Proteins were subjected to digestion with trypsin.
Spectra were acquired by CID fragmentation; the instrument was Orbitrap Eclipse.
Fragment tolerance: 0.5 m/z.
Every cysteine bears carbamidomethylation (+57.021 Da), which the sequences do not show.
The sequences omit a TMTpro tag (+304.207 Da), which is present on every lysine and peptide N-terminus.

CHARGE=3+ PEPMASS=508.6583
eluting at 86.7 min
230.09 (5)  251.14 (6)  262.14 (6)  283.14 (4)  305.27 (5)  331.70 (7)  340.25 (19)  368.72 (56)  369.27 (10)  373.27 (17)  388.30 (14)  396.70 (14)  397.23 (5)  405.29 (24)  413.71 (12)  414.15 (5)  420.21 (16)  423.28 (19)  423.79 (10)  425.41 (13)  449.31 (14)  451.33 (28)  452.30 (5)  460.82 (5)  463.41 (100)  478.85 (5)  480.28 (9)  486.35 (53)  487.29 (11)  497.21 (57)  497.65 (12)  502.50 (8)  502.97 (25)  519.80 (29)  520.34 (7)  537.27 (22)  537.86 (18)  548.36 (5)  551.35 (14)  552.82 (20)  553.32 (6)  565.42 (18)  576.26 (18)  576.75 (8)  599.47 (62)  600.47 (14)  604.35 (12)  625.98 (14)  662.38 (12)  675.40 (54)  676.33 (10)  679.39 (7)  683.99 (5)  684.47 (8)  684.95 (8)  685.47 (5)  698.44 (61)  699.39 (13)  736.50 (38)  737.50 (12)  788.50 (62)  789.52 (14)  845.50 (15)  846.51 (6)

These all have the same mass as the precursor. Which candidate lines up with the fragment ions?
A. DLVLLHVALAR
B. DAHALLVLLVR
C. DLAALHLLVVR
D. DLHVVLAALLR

Best fit: C

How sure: 99%
Fragment assignments: {"373.27": "y3 +VVR", "486.35": "y4 +L", "599.47": "y5 +L", "736.50": "y6 +H", "368.72": "y6 2+", "425.41": "y7 2+ +L", "460.82": "y8 2+ +A", "552.82": "y10 2+ +LA", "420.21": "b1 +D", "604.35": "b3 +LA", "788.50": "b5 +AL", "463.41": "b6 2+ +H", "519.80": "b7 2+ +L", "625.98": "b9 2+ +LV", "675.40": "b4 or b10 2+", "502.97": "precursor-H2O 3+", "487.29": "y4 isotope", "600.47": "y5 isotope", "737.50": "y6 isotope", "789.52": "b5 isotope"}